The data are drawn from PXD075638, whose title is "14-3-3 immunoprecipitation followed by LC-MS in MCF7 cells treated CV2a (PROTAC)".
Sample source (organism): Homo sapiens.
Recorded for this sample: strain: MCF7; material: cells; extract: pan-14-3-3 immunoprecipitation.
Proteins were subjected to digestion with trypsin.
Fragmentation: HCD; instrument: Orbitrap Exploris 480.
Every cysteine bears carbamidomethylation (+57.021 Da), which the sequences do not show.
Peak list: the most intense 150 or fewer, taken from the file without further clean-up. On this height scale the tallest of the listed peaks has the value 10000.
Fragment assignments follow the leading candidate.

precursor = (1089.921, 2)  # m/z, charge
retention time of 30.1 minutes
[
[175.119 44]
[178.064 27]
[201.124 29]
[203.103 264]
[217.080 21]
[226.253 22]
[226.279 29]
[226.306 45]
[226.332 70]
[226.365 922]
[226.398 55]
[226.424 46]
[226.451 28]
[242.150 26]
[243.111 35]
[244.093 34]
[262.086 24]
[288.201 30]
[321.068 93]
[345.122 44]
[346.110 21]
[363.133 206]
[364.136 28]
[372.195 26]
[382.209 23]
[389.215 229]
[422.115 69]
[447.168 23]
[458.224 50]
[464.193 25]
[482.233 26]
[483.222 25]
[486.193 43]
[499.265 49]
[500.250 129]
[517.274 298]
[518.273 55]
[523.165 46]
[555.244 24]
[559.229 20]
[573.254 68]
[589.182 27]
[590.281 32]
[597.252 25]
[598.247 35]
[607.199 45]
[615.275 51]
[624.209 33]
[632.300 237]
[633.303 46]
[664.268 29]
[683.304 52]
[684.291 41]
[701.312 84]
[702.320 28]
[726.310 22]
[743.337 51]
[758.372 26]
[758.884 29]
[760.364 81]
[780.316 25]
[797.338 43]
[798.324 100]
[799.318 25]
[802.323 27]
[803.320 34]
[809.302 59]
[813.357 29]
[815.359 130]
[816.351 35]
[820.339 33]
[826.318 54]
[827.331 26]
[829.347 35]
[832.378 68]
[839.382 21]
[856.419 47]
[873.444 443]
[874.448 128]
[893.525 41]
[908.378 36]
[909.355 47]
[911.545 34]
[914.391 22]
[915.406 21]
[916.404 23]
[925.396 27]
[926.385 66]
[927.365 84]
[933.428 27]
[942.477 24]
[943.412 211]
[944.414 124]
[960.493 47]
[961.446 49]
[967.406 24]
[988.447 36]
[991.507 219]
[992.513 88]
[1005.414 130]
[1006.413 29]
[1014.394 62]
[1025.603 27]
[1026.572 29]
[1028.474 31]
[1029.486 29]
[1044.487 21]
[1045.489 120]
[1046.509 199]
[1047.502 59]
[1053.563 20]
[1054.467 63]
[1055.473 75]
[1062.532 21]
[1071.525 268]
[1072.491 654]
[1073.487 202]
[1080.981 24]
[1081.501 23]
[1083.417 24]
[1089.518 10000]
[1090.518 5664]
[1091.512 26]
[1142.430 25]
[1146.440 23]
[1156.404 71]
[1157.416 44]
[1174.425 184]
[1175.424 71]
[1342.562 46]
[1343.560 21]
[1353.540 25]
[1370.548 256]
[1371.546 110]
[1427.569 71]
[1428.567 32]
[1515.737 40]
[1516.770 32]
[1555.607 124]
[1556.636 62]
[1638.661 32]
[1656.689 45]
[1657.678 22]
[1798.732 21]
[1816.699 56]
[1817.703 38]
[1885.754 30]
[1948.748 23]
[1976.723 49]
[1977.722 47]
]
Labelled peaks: [(201.124, "a2"), (203.103, "y2"), (345.122, "y3-H2O"), (363.133, "y3"), (364.136, "y3 M+1"), (382.209, "internal PVGQ"), (422.115, "internal TCC"), (447.168, "internal GQTC"), (523.165, "y4"), (624.209, "y5"), (798.324, "a7"), (809.302, "y7"), (820.339, "b15-NH3++"), (826.318, "b7"), (909.355, "b8-H2O"), (927.365, "b8"), (1005.414, "y9"), (1006.413, "y9 M+1"), (1014.394, "b9"), (1156.404, "b10-H2O"), (1157.416, "b10-H2O M+1"), (1174.425, "b10"), (1175.424, "b10 M+1"), (1342.562, "a12"), (1343.560, "a12 M+1"), (1353.540, "y12"), (1370.548, "b12"), (1371.546, "b12 M+1"), (1427.569, "b13"), (1428.567, "b13 M+1"), (1555.607, "b14"), (1638.661, "b15-H2O"), (1656.689, "b15"), (1657.678, "b15 M+1"), (1816.699, "b16"), (1817.703, "b16 M+1"), (1948.748, "a17"), (1976.723, "b17"), (1977.722, "b17 M+1")]
Match: DIGCDQHTSCPVGQTCCPS
Assignment confidence: almost certain, 99%
Alternatives: none
Elemental formula: C83H131N27O34S4
Protein: Progranulin (GRN, P28799)
Residues: 441-459
Observed mass: 2177.827 Da
Residues whose order the peaks leave open: D1-H7, P11-V12, P18-S19